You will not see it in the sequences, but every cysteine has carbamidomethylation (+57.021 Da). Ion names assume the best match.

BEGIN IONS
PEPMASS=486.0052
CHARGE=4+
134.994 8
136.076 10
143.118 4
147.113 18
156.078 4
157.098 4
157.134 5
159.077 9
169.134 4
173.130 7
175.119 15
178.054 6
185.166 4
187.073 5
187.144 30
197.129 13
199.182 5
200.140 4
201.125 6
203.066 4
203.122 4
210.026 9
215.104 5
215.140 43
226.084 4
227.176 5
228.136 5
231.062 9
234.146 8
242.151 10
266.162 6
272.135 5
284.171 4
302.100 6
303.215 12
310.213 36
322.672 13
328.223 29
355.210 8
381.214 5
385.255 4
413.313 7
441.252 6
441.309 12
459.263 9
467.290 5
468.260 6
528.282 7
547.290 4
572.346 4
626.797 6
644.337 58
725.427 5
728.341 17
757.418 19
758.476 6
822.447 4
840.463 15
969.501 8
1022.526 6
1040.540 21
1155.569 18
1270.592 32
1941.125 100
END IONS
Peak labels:
y1 147.113
y2 284.171
y3 355.210
y6 725.427
y7 840.463
y8 969.501
y9 1040.540
y10 1155.569
y11 1270.592
b2 215.140
b3 328.223
b4 441.309
b5 572.346
y2-H2O 266.162
y7-H2O 822.447
y9-H2O 1022.526
y11-H2O++ 626.797
b2-H2O 197.129
b3-H2O 310.213
a2 187.144
a4 413.313
int. DA-CO 159.077
int. DA 187.073
int. LL-CO 199.182
int. DD-CO 203.066
int. VD 215.104
int. LL 227.176
int. DD 231.062
int. DDA 302.100
int. TLLM 459.263
Best match: ITLLMVDDAEDEKLAHK [0.99]
PTMs: none
Monoisotopic mass: 1939.9925 Da
Share of listed intensity explained: 50%
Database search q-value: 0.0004
Protein match: Coatomer subunit alpha (COP1, P53622)
Protein's organism: Saccharomyces cerevisiae
Observed mass: 1939.992 Da
Order not shown by the fragments: I1-T2, E12-L14

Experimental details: Species listed for the study: Chlamydomonas reinhardtii and Saccharomyces cerevisiae. Sample details: material: cell lysate; medium: full medium with 2% glucose; extract: GFP-Trap co-immunoprecipitation, on-bead tryptic digest. The protease used was trypsin. Acquired on Q Exactive HF. Multiply charged fragments may be listed at their singly charged m/z, since the data were charge-deconvoluted.